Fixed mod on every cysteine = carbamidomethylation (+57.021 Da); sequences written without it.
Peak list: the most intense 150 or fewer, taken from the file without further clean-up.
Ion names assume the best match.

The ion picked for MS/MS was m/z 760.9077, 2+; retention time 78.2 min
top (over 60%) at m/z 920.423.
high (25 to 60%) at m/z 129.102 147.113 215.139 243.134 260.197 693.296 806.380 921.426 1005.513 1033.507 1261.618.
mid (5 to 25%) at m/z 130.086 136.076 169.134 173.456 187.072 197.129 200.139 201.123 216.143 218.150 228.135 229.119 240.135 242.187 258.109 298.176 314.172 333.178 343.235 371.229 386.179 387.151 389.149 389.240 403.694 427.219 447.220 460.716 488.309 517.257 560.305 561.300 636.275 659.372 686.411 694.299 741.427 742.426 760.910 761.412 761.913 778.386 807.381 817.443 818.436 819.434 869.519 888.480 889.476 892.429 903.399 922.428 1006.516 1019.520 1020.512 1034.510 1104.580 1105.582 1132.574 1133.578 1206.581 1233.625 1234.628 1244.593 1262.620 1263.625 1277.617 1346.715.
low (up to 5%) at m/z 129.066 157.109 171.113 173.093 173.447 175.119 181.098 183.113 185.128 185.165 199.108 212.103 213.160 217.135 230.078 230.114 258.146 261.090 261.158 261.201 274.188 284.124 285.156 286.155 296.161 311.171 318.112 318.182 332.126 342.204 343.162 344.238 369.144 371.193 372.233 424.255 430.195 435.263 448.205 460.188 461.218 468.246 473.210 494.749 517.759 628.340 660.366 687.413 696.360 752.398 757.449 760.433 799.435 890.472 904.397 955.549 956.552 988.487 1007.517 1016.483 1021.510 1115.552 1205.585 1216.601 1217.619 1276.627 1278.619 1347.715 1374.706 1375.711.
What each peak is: 147.113 is y1 +K, 260.197 is y2 +L, 389.240 is y3 +E, 488.309 is y4 +V, 386.179 is b3 +RND, 473.210 is b4 +S, 636.275 is b5 +Y, 693.296 is b6 +G, 806.380 is b7 +L, 403.694 is b7^2+, 920.423 is b8 +N, 460.716 is b8^2+, 1033.507 is b9 +I, 517.257 is b9^2+, 1132.574 is b10 +V, 1261.618 is b11 +E, 1374.706 is b12 +L, 129.102 is y1-18, 130.086 is y1-17, 242.187 is y2-18, 371.229 is y3-18, 903.399 is b8-17, 1016.483 is b9-17, 1115.552 is b10-17, 1244.593 is b11-17, 778.386 is a7, 892.429 is a8, 1005.513 is a9, 1104.580 is a10, 1233.625 is a11, 1346.715 is a12, 752.398 is precursor-17^2+, 760.910 is precursor^2+, 171.113 is internal-GL, 185.165 is internal-IV-28, 200.139 is internal-LN-28, 201.123 is internal-VE-28, 213.160 is internal-IV, 228.135 is internal-LN, 229.119 is internal-VE, 230.078 is internal-ND, 285.156 is internal-GLN, 342.204 is internal-IVE, 136.076 is imm Y, 261.201 is y2 isotope, 372.233 is y3-18 isotope, 461.218 is b8^2+ isotope, 517.759 is b9^2+ isotope, 694.299 is b6 isotope, 761.412 is precursor^2+ isotope, 761.913 is precursor^2+ 2nd isotope, 807.381 is b7 isotope, 904.397 is b8-17 isotope, 921.426 is b8 isotope, 922.428 is b8 2nd isotope, 1006.516 is a9 isotope, 1007.517 is a9 2nd isotope, 1034.510 is b9 isotope, 1105.582 is a10 isotope, 1133.578 is b10 isotope, 1234.628 is a11 isotope, 1262.620 is b11 isotope, 1263.625 is b11 2nd isotope, 1347.715 is a12 isotope, 1375.711 is b12 isotope
Peptide: RNDSYGLNIVELK
How sure: almost certain
Formula: C66H109N19O22; Theoretical neutral mass: 1519.7995 Da; Precursor error: +0.9 ppm; Share of listed intensity explained: 61%; Bond coverage: 10 of 12; Source protein: Cytidylyltransferase (spsF, D5RFG0); Residues: 299-311; Stretches of unproven order: R1-D3
Likely also present: IEAGEMAGTVLNDAK, charge 2, m/z 759.88; its peaks: 218.150 is y2, 243.134 is b2, 314.172 is b3, 333.178 is y3, 371.193 is b4, 447.220 is y4, 560.305 is y5, 659.372 is y6, 817.443 is y8, 888.480 is y9, 1019.520 is y10, 1205.585 is y12, 1276.627 is y13

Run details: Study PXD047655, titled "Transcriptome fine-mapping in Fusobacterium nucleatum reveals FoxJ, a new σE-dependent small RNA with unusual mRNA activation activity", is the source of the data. The analysed material came from Fusobacterium nucleatum subsp. nucleatum ATCC 23726. Experimental condition: strain: ATCC 23726; material: cells; genome: NZ_CP028109.1. Digested with trypsin. Spectra were acquired by HCD fragmentation; the instrument was Orbitrap Fusion.